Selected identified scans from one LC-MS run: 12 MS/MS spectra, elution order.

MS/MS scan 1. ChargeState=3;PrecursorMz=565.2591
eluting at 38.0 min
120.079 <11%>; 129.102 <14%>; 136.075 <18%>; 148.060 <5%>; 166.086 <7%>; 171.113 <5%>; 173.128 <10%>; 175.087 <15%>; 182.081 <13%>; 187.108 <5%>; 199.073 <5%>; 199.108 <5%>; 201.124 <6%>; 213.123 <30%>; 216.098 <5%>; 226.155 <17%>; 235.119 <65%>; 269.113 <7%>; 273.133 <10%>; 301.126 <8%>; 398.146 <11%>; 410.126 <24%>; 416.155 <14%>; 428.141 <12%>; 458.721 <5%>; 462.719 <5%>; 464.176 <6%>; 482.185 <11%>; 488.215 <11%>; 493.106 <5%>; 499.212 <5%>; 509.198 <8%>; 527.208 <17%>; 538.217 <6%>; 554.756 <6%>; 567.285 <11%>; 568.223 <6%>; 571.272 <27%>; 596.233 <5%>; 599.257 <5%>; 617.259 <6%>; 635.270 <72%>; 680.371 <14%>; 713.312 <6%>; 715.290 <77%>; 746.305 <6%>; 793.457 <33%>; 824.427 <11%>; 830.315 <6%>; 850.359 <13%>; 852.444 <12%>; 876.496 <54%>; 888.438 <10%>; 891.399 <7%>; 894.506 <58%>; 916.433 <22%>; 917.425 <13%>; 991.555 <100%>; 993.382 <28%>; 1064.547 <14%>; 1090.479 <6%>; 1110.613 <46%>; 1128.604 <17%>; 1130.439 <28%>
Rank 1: EDNSVVSLSQPKM[Oxidation]DE
Est. probability: 90%
Runners-up: n/a
Theoretical neutral mass: 1692.7512 Da | Precursor mass error: +2.5 ppm | Order not shown by the fragments: E1-L8, S9-Q10, M13-D14
Peak annotations: y5 = 635.270, y5-64 = 571.272, y3 = 410.126, b5-18 = 527.208, y7 = 850.359, b4-18 = 428.141, y6-17 = 746.305, y4 = 538.217, b7-18 = 713.312, y5-18 = 617.259, y1 = 148.060
Another precursor seems to contribute: HPTLIQRTY (2+), giving y1 = 182.081, b2 = 235.119, y4 = 567.285, y5 = 680.371, y6 = 793.457, y7 = 894.506, y8 = 991.555

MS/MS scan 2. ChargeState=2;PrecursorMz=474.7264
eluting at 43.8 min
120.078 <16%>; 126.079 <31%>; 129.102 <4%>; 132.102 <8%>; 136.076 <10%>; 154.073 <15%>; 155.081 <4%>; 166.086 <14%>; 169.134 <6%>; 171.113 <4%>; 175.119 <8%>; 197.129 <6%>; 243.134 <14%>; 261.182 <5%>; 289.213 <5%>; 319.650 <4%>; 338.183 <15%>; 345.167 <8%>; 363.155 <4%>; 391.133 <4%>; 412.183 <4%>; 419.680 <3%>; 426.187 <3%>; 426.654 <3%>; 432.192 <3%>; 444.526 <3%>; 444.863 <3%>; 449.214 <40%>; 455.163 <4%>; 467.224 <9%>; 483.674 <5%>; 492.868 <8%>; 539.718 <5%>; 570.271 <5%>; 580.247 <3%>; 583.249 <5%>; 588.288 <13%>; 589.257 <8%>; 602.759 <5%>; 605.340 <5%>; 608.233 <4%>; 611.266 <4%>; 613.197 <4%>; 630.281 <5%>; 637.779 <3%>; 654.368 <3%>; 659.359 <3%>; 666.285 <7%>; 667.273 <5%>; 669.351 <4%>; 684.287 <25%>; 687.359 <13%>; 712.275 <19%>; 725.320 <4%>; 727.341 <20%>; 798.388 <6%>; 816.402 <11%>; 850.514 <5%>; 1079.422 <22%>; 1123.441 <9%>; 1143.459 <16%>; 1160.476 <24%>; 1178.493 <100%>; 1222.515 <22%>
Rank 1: NPAEGNTVF
Est. probability: 90%
Runners-up: n/a
Theoretical neutral mass: 947.4349 Da | Precursor mass error: +3.6 ppm | Order not shown by the fragments: N1-E4, G5-N6
Peak annotations: b7 = 684.287, y1 = 166.086, y8-18 = 816.402, b7-18 = 666.285, b6 = 583.249, b7-17 = 667.273, b4 = 412.183

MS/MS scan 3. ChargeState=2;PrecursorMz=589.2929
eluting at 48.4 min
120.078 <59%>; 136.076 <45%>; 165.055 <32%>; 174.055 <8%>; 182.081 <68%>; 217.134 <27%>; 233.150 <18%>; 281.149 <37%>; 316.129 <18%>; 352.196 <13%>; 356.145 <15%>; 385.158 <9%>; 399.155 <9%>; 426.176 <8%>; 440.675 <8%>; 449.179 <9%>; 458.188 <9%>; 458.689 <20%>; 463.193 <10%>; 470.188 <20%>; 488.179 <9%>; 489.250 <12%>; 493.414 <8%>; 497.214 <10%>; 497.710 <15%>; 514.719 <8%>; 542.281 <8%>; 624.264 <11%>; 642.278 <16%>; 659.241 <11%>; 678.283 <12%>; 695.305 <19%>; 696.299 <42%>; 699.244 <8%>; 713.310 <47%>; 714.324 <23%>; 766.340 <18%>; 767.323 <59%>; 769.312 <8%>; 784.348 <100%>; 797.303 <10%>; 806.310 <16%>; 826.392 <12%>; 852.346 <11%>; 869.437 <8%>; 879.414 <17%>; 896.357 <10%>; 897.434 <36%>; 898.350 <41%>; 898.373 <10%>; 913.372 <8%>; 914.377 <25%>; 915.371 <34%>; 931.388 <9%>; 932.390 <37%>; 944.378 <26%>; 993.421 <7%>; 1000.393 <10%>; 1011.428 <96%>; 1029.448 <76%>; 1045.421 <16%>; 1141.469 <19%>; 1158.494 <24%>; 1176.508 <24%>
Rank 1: APEENTAAIVY
Est. probability: 99%
Runners-up: n/a
Theoretical neutral mass: 1176.5663 Da | Precursor mass error: +4.2 ppm | Order not shown by the fragments: A1-T6
Peak annotations: b8 = 784.348, y1 = 182.081, b8-17 = 767.323, b7 = 713.310, Y immonium = 136.076, y2 = 281.149, b9 = 897.434, internal PEEN = 470.188, b7-18 = 695.305, b8-18 = 766.340, b9-18 = 879.414, b6 = 642.278, internal PEE = 356.145, b6-18 = 624.264, a9 = 869.437

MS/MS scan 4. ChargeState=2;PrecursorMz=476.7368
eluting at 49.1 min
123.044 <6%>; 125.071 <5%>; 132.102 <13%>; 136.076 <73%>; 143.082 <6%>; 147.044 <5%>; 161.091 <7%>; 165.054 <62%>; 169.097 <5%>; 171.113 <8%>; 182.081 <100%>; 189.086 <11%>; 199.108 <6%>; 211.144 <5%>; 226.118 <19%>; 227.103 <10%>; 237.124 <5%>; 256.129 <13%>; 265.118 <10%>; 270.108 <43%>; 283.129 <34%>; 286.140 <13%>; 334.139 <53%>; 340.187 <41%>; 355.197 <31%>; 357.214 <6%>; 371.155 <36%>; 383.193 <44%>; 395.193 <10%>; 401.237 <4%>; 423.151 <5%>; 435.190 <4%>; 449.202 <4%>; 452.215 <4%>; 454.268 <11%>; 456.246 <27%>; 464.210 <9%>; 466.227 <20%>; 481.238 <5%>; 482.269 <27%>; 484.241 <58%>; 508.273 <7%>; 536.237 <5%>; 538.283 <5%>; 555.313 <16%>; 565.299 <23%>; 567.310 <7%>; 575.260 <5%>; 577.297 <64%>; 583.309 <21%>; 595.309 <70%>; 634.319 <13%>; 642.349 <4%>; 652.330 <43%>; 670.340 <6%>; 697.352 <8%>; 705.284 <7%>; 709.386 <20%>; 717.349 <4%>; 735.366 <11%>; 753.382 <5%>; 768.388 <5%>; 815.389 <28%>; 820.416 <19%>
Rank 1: TPGDIVSTY
Est. probability: 99%
Runners-up: n/a
Theoretical neutral mass: 951.4549 Da | Precursor mass error: +4.3 ppm | Order not shown by the fragments: T1-P2
Peak annotations: y1 = 182.081, Y immonium = 136.076, b5 = 484.241, internal PGDI = 383.193, internal PGD = 270.108, b7-18 = 652.330, b4 = 371.155, y2 = 283.129, a5 = 456.246, b6-18 = 565.299, b6 = 583.309, b5-18 = 466.227, a6 = 555.313, b3 = 256.129, internal GDI = 286.140, y2-18 = 265.118, a2 = 171.113, b2 = 199.108, b7 = 670.340, b8-18 = 753.382, internal IVST = 401.237, a7 = 642.349
Another precursor seems to contribute: IPEPASPQL (2+), giving y1 = 132.102, b2 = 211.144, b3 = 340.187, y3 = 357.214, b5 = 508.273, b6 = 595.309, b8 = 820.416

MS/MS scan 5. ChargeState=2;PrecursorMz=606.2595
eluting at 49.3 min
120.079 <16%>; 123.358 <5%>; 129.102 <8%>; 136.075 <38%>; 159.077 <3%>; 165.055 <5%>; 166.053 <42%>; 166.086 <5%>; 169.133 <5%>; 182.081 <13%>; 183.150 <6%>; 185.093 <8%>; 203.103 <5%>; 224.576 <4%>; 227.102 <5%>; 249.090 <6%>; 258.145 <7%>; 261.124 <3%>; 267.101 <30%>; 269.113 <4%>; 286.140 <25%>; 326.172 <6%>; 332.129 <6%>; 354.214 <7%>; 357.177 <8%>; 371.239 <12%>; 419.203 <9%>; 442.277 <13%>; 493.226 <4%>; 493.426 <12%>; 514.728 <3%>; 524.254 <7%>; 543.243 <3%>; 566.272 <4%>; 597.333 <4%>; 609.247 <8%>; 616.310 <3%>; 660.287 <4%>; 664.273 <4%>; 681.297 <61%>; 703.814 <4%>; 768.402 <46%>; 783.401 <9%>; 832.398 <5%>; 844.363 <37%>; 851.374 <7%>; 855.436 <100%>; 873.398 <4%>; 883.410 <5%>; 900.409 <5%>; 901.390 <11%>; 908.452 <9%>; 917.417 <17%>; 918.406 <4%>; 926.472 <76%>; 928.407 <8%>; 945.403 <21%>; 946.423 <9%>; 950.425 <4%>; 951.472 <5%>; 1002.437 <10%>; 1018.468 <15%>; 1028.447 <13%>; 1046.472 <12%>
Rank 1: RFDFDYTTM[Oxidation]
Est. probability: 99%
Runners-up: n/a
Theoretical neutral mass: 1210.4965 Da | Precursor mass error: +6.6 ppm | Order not shown by the fragments: R1-D3
Peak annotations: b5 = 681.297, y1 = 166.053, Y immonium = 136.075, b6 = 844.363, y2 = 267.101, b7 = 945.403, a7 = 917.417, F immonium = 120.079, b8-18 = 1028.447, b3 = 419.203, y2-18 = 249.090, y2-64 = 203.103, b4 = 566.272, b5-17 = 664.273, b8-18(2+) = 514.728

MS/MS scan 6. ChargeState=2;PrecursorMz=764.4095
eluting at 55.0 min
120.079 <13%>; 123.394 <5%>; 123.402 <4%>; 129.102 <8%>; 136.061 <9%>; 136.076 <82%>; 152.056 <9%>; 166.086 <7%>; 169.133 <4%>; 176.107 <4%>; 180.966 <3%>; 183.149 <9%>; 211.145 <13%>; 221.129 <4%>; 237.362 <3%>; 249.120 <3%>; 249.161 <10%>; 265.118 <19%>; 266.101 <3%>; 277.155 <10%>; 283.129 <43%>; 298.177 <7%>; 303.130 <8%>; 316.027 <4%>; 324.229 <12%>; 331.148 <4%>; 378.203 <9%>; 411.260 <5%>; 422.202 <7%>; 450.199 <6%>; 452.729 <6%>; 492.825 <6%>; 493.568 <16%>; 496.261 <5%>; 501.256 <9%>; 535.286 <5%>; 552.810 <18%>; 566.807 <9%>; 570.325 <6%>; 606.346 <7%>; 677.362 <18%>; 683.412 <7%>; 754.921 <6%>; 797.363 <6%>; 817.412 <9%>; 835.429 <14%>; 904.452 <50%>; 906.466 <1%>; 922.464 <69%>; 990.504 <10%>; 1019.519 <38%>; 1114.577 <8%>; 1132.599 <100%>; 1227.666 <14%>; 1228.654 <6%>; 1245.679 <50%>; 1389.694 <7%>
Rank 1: TSNFKVSASPLLYT
Est. probability: 99%
Runners-up: n/a
Theoretical neutral mass: 1526.7981 Da | Precursor mass error: +4.2 ppm | Order not shown by the fragments: T1-N3, K5-V6, S7-A8, Y13-T14
Peak annotations: b11 = 1132.599, Y immonium = 136.076, b9 = 922.464, b9-18 = 904.452, b12 = 1245.679, y2 = 283.129, b10 = 1019.519, y2-18 = 265.118, b6 = 677.362, b8 = 835.429, b12-18 = 1227.666, internal PL = 211.145, F immonium = 120.079, internal PLL = 324.229, internal LY = 277.155, internal LY-28 = 249.161, y3-18 = 378.203, internal PL-28 = 183.149, b11(2+) = 566.807, b8-18 = 817.412, b10-18(2+) = 501.256, b3 = 303.130, y5 = 606.346, internal SPL = 298.177, a4 = 422.202, b12-17 = 1228.654, b9-18(2+) = 452.729, b4 = 450.199, internal SPLL = 411.260

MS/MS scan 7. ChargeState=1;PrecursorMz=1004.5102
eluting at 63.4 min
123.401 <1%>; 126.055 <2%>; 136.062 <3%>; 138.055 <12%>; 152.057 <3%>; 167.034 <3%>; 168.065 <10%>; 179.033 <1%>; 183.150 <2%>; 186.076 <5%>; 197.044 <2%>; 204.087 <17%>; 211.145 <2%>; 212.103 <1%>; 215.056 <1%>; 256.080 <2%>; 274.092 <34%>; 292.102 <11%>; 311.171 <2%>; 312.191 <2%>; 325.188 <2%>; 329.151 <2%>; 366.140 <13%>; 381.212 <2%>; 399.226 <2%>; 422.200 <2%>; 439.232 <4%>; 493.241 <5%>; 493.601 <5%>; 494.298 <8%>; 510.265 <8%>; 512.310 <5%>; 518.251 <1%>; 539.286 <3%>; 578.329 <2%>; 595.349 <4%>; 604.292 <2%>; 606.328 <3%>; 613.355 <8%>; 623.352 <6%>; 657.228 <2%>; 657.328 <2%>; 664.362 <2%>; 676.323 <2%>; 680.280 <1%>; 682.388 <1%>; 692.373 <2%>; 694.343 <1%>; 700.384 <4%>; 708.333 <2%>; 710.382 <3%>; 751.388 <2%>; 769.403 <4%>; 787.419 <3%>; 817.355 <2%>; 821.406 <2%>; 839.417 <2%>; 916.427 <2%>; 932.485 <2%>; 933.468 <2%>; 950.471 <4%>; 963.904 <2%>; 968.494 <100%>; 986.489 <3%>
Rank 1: NPVQALSEF
Est. probability: 90%
Runners-up: n/a
Theoretical neutral mass: 1003.4975 Da | Precursor mass error: +5.4 ppm | Order not shown by the fragments: N1-P2
Peak annotations: b5 = 510.265, b6 = 623.352, b5-17 = 493.241, b4 = 439.232, b7 = 710.382, precursor-18 = 986.489, b6-17 = 606.328, b3 = 311.171, b8 = 839.417, b8-18 = 821.406, b7-18 = 692.373, b4-17 = 422.200, y6-18 = 676.323, a7 = 682.388, y6 = 694.343, b2 = 212.103

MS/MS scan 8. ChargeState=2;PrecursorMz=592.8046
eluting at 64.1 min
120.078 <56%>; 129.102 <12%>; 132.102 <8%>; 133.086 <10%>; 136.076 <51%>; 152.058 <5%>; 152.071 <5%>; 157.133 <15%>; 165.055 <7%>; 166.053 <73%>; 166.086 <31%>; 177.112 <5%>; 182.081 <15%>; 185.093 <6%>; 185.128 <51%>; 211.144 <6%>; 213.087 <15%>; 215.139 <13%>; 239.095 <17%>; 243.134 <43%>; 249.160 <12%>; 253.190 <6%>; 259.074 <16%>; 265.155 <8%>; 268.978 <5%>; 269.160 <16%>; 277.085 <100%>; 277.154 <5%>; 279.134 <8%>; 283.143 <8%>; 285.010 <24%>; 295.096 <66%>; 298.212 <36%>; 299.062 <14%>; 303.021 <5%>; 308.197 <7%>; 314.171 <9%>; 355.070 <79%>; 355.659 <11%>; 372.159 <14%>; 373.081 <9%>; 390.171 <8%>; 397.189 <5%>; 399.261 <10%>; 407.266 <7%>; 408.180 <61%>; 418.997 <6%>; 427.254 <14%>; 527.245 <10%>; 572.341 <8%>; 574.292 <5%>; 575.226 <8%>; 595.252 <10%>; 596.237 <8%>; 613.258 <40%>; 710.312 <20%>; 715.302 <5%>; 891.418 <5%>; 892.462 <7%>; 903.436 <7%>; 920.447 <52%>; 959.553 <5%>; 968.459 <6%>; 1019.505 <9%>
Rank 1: SPNANEPPLVF
Est. probability: 99%
Runners-up: n/a
Theoretical neutral mass: 1183.5873 Da | Precursor mass error: +6.2 ppm | Order not shown by the fragments: S1-P2, N3-E6, P8-L9
Peak annotations: F immonium = 120.078, b9 = 920.447, b6 = 613.258, y1 = 166.086, b7 = 710.312, b6-18 = 595.252, b10 = 1019.505, b6-17 = 596.237, y2 = 265.155, y5 = 572.341, b9-17 = 903.436, internal PPL = 308.197, internal PPLV = 407.266, b2 = 185.093

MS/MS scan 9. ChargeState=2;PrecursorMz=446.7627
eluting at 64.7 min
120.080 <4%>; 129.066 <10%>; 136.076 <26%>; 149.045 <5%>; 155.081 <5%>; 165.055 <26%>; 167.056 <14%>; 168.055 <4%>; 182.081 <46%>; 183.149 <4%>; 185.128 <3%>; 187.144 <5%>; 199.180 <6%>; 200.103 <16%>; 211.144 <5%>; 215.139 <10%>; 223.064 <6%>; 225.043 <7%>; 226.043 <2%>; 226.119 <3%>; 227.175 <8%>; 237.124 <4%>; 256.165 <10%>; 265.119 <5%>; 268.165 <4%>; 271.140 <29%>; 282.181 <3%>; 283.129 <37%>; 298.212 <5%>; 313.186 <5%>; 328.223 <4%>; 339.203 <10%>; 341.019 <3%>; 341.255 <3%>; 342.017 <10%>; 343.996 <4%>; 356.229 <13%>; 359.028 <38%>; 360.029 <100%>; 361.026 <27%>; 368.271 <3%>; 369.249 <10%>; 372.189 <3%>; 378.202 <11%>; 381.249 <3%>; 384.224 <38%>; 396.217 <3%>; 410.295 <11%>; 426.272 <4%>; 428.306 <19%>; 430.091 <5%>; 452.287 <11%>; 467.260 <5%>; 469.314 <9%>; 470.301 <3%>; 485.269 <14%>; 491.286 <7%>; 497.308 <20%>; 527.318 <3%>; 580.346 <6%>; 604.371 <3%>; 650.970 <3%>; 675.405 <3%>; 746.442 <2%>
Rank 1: GAAAIILTY
Est. probability: 99%
Runners-up: n/a
Theoretical neutral mass: 891.5066 Da | Precursor mass error: +4.8 ppm | Order not shown by the fragments: G1-A2
Peak annotations: y1 = 182.081, b5 = 384.224, y2 = 283.129, b4 = 271.140, Y immonium = 136.076, b6 = 497.308, b3 = 200.103, a5 = 356.229, y3-18 = 378.202, b2 = 129.066, internal AAI = 256.165, internal AAII = 369.249, a6 = 469.314, y4-18 = 491.286, y2-18 = 265.119, internal AII = 298.212, internal ILT = 328.223, y5-18 = 604.371, y6-18 = 675.405, y3 = 396.217, y7-18 = 746.442

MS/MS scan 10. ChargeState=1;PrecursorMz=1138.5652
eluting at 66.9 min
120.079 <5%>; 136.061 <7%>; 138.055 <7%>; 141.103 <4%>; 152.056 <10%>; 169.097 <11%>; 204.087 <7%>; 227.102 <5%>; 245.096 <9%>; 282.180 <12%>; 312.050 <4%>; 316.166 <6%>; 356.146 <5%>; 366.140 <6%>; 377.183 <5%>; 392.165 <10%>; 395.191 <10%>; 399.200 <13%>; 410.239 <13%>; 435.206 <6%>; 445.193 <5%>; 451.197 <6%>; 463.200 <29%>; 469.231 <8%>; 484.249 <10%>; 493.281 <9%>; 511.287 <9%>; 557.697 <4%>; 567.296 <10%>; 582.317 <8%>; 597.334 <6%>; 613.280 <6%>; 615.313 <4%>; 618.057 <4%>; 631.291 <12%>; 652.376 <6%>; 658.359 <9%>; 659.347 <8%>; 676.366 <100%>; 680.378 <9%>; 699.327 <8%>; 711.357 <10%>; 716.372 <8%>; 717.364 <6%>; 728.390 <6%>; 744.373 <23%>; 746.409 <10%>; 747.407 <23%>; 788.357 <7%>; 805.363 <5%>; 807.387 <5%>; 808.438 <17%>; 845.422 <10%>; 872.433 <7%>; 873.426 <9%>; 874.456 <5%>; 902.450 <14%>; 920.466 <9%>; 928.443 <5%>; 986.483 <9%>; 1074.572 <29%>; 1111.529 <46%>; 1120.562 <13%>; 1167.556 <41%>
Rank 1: M[Oxidation]PFAPAIQTF
Est. probability: 99%
Runners-up: n/a
Theoretical neutral mass: 1137.5529 Da | Precursor mass error: +4.4 ppm | Order not shown by the fragments: M1-P2, P5-A6, T9-F10
Peak annotations: y6 = 676.366, b4 = 463.200, b7 = 744.373, y7 = 747.407, b8-64 = 808.438, b4-64 = 399.200, internal PAIQ = 410.239, internal PAI = 282.180, b6 = 631.291, y3 = 395.191, b6-64 = 567.296, b3 = 392.165, b2 = 245.096, b7-64 = 680.378, internal PAIQT = 511.287, y6-18 = 658.359, b8 = 872.433, internal PFA = 316.166, b6-18 = 613.280, a4 = 435.206, F immonium = 120.079, y3-18 = 377.183

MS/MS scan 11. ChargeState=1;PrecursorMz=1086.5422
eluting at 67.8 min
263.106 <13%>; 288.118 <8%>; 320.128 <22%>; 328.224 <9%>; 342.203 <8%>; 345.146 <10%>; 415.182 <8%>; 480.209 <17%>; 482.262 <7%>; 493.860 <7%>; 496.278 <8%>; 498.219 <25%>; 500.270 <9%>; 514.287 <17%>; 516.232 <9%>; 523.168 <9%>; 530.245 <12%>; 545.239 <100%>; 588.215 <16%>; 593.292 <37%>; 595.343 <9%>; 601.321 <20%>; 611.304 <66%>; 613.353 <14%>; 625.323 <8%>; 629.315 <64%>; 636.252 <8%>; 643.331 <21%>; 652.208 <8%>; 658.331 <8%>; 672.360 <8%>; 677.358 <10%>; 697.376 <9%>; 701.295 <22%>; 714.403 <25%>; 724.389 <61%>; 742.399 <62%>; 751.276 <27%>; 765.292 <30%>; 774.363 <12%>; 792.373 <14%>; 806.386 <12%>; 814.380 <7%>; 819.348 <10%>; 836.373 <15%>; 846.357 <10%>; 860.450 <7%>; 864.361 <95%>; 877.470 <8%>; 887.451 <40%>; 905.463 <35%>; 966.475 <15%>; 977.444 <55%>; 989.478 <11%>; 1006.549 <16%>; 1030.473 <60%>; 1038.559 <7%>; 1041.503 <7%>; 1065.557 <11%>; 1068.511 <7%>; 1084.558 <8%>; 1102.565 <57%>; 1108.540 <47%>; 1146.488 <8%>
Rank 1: EVGETLLYY
Est. probability: 99%
Runners-up: n/a
Theoretical neutral mass: 1085.5281 Da | Precursor mass error: +6.3 ppm | Order not shown by the fragments: E1-E4
Peak annotations: b6-18 = 611.304, b6 = 629.315, b7 = 742.399, b7-18 = 724.389, b8-18 = 887.451, b8 = 905.463, b5-18 = 498.219, a7 = 714.403, a6 = 601.321, y2 = 345.146, b5 = 516.232, internal TLL = 328.224, a8 = 877.470, y5 = 672.360, internal GET = 288.118, b4 = 415.182

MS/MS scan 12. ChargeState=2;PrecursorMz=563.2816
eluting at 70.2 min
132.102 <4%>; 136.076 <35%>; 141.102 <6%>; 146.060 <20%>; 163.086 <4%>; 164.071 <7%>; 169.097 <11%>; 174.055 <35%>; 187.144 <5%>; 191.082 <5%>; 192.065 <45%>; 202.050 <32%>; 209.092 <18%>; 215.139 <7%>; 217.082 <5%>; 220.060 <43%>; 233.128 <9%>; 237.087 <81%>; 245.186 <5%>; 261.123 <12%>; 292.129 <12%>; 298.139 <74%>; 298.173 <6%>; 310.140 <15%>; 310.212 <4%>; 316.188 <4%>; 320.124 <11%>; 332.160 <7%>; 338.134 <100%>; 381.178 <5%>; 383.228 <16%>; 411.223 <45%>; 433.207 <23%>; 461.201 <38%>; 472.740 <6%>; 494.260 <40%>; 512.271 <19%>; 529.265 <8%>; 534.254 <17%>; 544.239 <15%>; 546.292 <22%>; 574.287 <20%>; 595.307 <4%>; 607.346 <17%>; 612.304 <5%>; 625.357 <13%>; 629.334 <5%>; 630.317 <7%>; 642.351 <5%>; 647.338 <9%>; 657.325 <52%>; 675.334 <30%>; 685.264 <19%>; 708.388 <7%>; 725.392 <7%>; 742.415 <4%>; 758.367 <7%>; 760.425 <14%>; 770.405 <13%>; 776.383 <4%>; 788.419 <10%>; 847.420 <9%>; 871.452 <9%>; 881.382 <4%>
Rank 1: [Gln->pyro-Glu]-QPELPEVIAM[Oxidation]
Est. probability: 90%
Runners-up: [Gln->pyro-Glu]-QPELPVEIAM[Oxidation] - 10%
Two adjacent residues could be the other way round.
Theoretical neutral mass: 1124.5424 Da | Precursor mass error: +5.6 ppm | Order not shown by the fragments: Q1-P2, P5-V7, A9-M10
Peak annotations for the leading candidate: b3 = 338.134, y2 = 237.087, y6-18 = 657.325, b2-17 = 192.065, y6 = 675.334, b4-18 = 433.207, b2 = 209.092, a3 = 310.140, y7-18 = 770.405, b3-18 = 320.124, y7 = 788.419, b8-18 = 871.452, y3-18 = 332.160, b7-18 = 758.367, b2-18 = 191.082, b7 = 776.383

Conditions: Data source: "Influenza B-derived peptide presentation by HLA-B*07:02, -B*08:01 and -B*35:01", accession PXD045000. Taxon: Homo sapiens. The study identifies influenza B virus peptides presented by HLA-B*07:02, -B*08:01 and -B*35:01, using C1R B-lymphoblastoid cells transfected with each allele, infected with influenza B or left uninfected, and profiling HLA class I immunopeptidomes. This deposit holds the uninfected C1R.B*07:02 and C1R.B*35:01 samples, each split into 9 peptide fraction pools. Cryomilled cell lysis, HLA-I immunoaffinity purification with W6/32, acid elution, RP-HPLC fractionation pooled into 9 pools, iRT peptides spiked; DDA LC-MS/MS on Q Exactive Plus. Conditions of this sample: strain: C1R.B*35:01; material: B-lymphoblastoid cells; genotype: transfected with HLA-B*35:01; treatment: uninfected; extract: HLA class I peptides immunopurified with W6/32 antibody; fraction: pool 4. These are peptides measured without any protease digest.